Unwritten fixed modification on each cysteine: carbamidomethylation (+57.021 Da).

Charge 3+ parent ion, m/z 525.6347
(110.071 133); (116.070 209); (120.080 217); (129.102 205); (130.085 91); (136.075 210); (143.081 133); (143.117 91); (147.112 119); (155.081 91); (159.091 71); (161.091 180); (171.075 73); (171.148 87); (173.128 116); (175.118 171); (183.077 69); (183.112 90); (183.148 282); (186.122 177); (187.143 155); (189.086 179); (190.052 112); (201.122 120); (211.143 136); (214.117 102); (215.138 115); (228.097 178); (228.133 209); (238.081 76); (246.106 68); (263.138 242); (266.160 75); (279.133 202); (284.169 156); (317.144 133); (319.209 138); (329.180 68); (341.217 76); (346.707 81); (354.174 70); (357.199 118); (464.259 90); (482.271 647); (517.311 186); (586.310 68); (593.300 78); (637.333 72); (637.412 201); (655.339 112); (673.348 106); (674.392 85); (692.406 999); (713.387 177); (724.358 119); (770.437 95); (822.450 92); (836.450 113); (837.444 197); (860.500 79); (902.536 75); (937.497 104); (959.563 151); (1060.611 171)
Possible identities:
1. STGAVVTGPIPLPTHK (prob. 99%)
Modified residues: none; Theoretical neutral mass: 1573.8828 Da; Precursor error: -0.3 ppm; Intensity explained: 45%; Cleavages seen: 10 of 15; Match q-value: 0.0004; Neutral mass: 1573.882 Da
Ion assignments: imm H 110.071, y1-H2O 129.102, y1-NH3 130.085, y1 147.112, a2 161.091, b2-H2O 171.075, b2 189.086, b3-H2O 228.097, int(GAV) 228.133, b3 246.106, y2-H2O 266.160, y2 284.169, b4 317.144, int(TGAV) 329.180, y6++ 346.707, y4-H2O 464.259, y4 482.271, b8-H2O 655.339, b8 673.348, y6-H2O 674.392, y6 692.406, y8 902.536, y9 959.563, y10 1060.611

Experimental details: Conditions of this sample: organism: bacterioplankton community (unclassified bacteria); material: seawater, 0.2-3 µm filter fraction (free-living bacteria); setting: coastal North Sea, 1 m depth, spring phytoplankton bloom; time: sampling day 7; time of day: 9 pm (late); fraction: gel slice 19. Protease used: trypsin. Run on Q Exactive, fragmented with HCD.